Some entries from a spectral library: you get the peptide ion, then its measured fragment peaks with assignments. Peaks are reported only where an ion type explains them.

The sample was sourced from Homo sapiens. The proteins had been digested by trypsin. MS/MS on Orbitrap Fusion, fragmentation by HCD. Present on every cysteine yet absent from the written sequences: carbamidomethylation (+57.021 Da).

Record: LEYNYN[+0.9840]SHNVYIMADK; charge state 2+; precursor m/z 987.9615
136.076 60 imm Y
147.113 39 y1
215.140 45 a2
243.135 91 b2
262.141 56 y2
278.115 21 int YN
333.179 67 y3
464.219 89 y4
577.304 41 y5
589.290 18 y10²⁺
646.803 18 y11²⁺
728.336 50 y12²⁺
740.367 56 y6
839.438 21 y7
866.894 27 y14²⁺
953.482 37 y8
979.449 26 prec-NH3²⁺
1090.539 40 y9
1177.571 57 y10
1292.601 100 y11
1398.616 26 b11
1455.667 40 y12
1511.699 19 b12
Est. probability: 99%